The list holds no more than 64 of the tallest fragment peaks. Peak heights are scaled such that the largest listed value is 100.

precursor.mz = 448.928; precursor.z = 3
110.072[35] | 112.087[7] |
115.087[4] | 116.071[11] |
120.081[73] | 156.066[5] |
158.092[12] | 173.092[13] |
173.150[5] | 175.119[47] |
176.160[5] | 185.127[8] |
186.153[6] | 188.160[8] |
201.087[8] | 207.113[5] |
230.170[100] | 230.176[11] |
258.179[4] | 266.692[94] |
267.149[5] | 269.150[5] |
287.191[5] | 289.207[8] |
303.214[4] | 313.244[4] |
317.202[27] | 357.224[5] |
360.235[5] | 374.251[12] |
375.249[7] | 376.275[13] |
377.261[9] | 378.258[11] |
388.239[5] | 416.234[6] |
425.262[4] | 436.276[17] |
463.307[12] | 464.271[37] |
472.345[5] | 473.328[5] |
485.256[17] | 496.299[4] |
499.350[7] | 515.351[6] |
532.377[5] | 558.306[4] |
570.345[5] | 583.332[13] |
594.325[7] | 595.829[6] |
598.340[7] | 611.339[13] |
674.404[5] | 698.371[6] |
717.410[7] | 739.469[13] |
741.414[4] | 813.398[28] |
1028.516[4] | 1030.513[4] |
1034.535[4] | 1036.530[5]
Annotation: 175.119 (y1 +R), 532.377 (y2 +K[TMT6plex]), 266.692 (y2²⁺), 317.202 (b1 +[TMT6plex]-S), 464.271 (b2 +F), 611.339 (b3 +F), 698.371 (b4 +S), 813.398 (b5 +D), 158.092 (y1-NH3), 515.351 (y2-NH3), 258.179 (y2-NH3²⁺), 717.410 (y4-NH3), 289.207 (a1), 436.276 (a2), 112.087 (imm(R-NH3)), 120.081 (imm(F)), 230.170 (tag ion)
Call: [TMT6plex]-SFFSDK[TMT6plex]R
Match probability: 0.99
Not ruled out: n/a
Mods: a TMT 6/10/11-plex tag on the N-terminus and a TMT 6/10/11-plex tag on K6
Explained intensity: 58%
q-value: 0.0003
From protein: Transmembrane emp24 domain-containing protein 7 (TMED7, Q9Y3B3)
Species: Homo sapiens

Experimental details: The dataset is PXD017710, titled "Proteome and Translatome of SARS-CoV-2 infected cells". The sample was obtained from Homo sapiens. Sample conditions: run type: fraction series; material: cells; fraction: 7. The digestion used trypsin. Acquisition details: instrument Q Exactive HF, fragmentation HCD.